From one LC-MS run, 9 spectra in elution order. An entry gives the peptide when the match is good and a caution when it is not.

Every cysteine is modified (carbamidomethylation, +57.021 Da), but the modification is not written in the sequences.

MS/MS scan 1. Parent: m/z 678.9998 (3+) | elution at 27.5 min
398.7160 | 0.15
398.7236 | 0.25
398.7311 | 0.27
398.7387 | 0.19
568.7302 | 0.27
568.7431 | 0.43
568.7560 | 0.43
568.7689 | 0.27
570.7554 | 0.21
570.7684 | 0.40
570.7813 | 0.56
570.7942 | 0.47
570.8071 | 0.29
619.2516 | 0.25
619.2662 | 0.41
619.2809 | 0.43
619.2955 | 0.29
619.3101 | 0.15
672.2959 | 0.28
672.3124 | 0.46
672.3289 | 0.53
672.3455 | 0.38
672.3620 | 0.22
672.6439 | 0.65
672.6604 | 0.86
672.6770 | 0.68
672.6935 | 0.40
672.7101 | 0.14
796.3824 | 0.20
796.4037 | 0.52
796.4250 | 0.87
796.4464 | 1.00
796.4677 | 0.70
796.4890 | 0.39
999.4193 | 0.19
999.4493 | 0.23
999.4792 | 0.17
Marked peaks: y8+ = 796.4464, y8++ = 398.7236, b10+ = 999.4493, b11++ +H = 568.7560, b12++ +T = 619.2809, precursor-H2O+++ = 672.3289, precursor-NH3+++ = 672.6604
Sequence: KGPQTGEGDEHTPGGPGQKR isolated at M+2
Estimated confidence: about even

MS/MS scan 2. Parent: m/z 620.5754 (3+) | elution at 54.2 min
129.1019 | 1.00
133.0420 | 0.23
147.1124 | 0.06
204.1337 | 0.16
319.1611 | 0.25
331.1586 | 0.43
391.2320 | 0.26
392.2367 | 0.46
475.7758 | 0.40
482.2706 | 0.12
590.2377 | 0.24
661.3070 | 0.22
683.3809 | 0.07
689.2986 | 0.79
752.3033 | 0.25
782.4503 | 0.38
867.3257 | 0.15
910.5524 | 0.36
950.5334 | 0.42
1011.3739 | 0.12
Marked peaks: y1+ +K = 147.1124, y2+ +G = 204.1337, y3+ +N(+0.98) = 319.1611, y7+ = 752.3033, y8+ +D = 867.3257, y10+ +GS = 1011.3739, b5+ = 590.2377, b6+ +V = 689.2986, y1-H2O+ = 129.1019, a6+ = 661.3070, immonium C(cam) = 133.0420
Sequence: SCREGVCGSDGMNMN(+0.98)GK
Estimated confidence: highly likely

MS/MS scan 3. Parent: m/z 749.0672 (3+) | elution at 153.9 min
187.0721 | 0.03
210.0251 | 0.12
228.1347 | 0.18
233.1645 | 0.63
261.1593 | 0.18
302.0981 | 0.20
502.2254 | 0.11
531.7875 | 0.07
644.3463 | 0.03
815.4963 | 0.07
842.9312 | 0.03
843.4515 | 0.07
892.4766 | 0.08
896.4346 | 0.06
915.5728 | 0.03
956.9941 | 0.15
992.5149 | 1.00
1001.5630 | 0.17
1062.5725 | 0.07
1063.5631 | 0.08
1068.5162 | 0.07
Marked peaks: y15++ = 892.4766, y16++ +E = 956.9941, y17++ +A = 992.5149, b2+ +FI = 261.1593, a2+ = 233.1645
Sequence: FIAEVVRPACEEVAQELRK isolated at M+1
Estimated confidence: about even

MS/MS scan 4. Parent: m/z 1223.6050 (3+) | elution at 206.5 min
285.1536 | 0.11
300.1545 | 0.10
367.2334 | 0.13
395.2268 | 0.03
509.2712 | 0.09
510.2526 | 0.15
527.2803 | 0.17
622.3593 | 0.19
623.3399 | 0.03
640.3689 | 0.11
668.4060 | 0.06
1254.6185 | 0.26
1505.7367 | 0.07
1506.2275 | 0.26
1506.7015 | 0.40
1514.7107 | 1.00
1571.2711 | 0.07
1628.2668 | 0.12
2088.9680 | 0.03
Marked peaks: y6+ = 668.4060, y12+ = 1254.6185, y19+ = 2088.9680, y28++ = 1514.7107, y29++ +L = 1571.2711, y30++ +N = 1628.2668, b3+ +ELG = 300.1545, b5+ +IN = 527.2803, b6+ +L = 640.3689, b4-H2O+ = 395.2268, b5-H2O+ = 509.2712, b5-NH3+ = 510.2526, b6-H2O+ = 622.3593, b6-NH3+ = 623.3399, internal GIN = 285.1536
Sequence: ELGINLPNTSNAQQVFNTCQALGGGNWDHSALIK isolated at M+1
Estimated confidence: about even

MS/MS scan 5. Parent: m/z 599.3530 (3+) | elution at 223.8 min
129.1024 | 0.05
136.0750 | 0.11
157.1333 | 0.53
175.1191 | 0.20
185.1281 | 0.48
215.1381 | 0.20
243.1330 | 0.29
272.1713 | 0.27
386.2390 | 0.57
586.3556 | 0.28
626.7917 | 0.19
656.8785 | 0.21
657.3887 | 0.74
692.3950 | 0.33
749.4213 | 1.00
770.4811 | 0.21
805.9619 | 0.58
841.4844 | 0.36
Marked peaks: y1+ +R = 175.1191, y11++ = 656.8785, y12++ +A = 692.3950, y13++ +N = 749.4213, y14++ +I = 805.9619, y15++ +A = 841.4844, b2+ +LA = 185.1281, a2+ = 157.1333, internal EL-CO = 215.1381, internal EL = 243.1330
Sequence: LAINADLALVRDELLR isolated at M+1
Estimated confidence: about even
Not ruled out: LAINADLALVRDEILR isolated at M+1 (about even)
I/L variants: identical fragment masses.

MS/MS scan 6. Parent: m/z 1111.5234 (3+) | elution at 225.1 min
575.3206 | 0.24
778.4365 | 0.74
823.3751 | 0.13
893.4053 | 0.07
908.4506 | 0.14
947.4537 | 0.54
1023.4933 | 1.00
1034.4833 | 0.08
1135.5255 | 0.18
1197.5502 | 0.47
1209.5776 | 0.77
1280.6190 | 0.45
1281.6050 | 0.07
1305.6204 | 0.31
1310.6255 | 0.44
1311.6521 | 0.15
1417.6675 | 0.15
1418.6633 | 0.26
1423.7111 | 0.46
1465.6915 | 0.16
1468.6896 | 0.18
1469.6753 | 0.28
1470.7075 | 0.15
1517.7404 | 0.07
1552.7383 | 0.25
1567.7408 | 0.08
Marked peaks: y8+ = 908.4506, y9+ +N(+0.98) = 1023.4933, y10+ +W = 1209.5776, y11+ +A = 1280.6190, y13+ +GQ = 1465.6915, y14+ +S = 1552.7383, b8+ = 947.4537, b9+ +S = 1034.4833, b10+ +Y = 1197.5502, b11+ +L = 1310.6255, b12+ +I = 1423.7111
Sequence: RGEYDLNVSYLIDNQSGQAWN(+0.98)GNMFAQLK
Estimated confidence: highly likely

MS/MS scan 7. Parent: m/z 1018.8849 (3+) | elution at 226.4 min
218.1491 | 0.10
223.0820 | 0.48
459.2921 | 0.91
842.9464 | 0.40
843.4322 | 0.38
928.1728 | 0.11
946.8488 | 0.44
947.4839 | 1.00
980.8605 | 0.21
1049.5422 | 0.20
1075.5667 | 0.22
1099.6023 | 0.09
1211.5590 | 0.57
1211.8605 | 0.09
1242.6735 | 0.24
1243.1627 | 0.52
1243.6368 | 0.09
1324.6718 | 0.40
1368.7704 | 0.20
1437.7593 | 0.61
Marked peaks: y2+ +AK = 218.1491, y9+ = 947.4839, y10+ +K = 1075.5667, y17++ = 842.9464, y21++ = 1049.5422, y25++ = 1242.6735, y29+++ = 946.8488, b14+ = 1368.7704
Sequence: LTGPSLSSLVAKVDPAADAALKADLEATEAK isolated at M+2
Estimated confidence: about even

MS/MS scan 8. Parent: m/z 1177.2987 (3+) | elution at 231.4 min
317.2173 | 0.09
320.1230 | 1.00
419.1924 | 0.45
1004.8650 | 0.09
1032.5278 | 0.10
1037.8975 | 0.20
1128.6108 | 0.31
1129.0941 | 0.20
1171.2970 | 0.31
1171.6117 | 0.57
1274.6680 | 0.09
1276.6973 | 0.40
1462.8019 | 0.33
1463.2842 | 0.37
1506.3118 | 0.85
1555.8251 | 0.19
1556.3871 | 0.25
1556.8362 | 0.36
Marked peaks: y3+ +LGK = 317.2173, y11+ = 1032.5278, y13+ +EI = 1274.6680, y28++ = 1462.8019, y29++ +S = 1506.3118, y30++ +V = 1555.8251, b3+ +GFD = 320.1230, b4+ +V = 419.1924, precursor-NH3+++ = 1171.2970
Sequence: GFDVVSGGTQNHLFLLSLIKQEISGKDADAALGK isolated at M+1
Estimated confidence: about even

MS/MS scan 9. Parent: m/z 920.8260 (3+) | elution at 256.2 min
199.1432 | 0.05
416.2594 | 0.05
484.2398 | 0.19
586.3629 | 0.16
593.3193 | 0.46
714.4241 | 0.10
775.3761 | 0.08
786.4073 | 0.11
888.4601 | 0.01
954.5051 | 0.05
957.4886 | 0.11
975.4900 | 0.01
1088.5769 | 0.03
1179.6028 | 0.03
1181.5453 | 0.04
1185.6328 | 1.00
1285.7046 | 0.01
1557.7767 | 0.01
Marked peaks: y4+ = 416.2594, y6+ +GI = 586.3629, y7+ +Q = 714.4241, y10+ +STW = 1088.5769, y11+ +P = 1185.6328, y11++ = 593.3193, y15+ = 1557.7767, b2+ +VV = 199.1432, b8+ = 775.3761, b9+ +L = 888.4601, b10+ +S = 975.4900, b10-H2O+ = 957.4886
Sequence: VVVTGMGMLSP(+15.99)LGTDVPSTWQGILAGR isolated at M+2
Estimated confidence: more likely than not
Not ruled out: VVVTGMGM(+15.99)LSPLGTDVPSTWQGILAGR isolated at M+2 (less likely); VVVTGM(+15.99)GMLSPLGTDVPSTWQGILAGR isolated at M+2 (less likely)
Same sequence; the site is what is uncertain.

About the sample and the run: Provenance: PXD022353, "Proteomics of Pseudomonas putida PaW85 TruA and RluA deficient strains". Source organism: Pseudomonas putida KT2440. Conditions of this sample: strain: PaW85 (KT2440 isogenic); material: whole cells; genotype: rluA deletion; medium: M9 glucose + casamino acids; time: mid-log phase. Digestion was done with trypsin. Instrument: LTQ Orbitrap XL.